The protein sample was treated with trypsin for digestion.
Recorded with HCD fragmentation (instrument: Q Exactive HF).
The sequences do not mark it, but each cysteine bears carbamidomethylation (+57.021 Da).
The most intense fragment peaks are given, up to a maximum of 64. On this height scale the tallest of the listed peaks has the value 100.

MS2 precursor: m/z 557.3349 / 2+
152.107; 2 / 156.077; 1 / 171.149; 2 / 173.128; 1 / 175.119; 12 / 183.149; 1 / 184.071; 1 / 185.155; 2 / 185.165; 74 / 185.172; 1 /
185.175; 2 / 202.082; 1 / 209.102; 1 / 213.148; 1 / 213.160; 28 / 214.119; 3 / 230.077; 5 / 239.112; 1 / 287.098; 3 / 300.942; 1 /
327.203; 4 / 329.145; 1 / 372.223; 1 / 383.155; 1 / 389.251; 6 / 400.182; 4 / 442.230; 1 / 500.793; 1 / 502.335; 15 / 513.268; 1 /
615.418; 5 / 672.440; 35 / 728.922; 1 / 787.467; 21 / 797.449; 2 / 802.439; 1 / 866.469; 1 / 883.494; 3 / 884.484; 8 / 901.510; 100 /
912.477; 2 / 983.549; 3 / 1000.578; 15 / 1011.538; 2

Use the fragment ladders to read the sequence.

Precursor m/z = 557.3349, charge = 2+, neutral mass = 1112.655 Da.

y ions in order from the C-terminus, measured from water plus a proton (19.018):
y1 175.119: +156.101 = R
y 389.251: +214.132 = possibly L/I + T (order not shown)
y 502.335: +113.084 = L/I
y 615.418: +113.083 = L/I
y 672.440: +57.022 = G
y 787.467: +115.027 = D
y 901.510: +114.043 = N
y 1000.578: +99.068 = V
Delta mass, final y ion to intact peptide (MH+): 113.08 = L/I

b series read N-terminus first; origin at a proton (1.007):
b2 213.160: +212.153 = possibly L/I + V (order not shown)
b3 327.203: +114.043 = N
b4 442.230: +115.027 = D

From these steps alone: LVNDGLL[214.132 Da]R. L stands for leucine or isoleucine, which have the same mass.

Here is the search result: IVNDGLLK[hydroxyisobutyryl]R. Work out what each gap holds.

The gap of 214.132 is K[hydroxyisobutyryl], calculated 214.132.
The whole peptide comes to 1112.655 Da, against 1112.655 measured.

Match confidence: fairly high, 90%
Ion assignments: y(7) = 901.510, a(2) = 185.165, y(5) = 672.440, b(2) = 213.160, y(6) = 787.467, y(8) = 1000.578, y(3) = 502.335, y(1) = 175.119, y(7)-NH3 = 884.484, y(2) = 389.251, internal ND = 230.077, y(4) = 615.418, b(3) = 327.203, internal NDGL = 400.182, internal NDG = 287.098, internal VN = 214.119, y(7)-H2O = 883.494, y(8)-NH3 = 983.549, b(4) = 442.230, internal VND = 329.145, internal ND-CO = 202.082, y(2)-NH3 = 372.223, y(8)(2+) = 500.793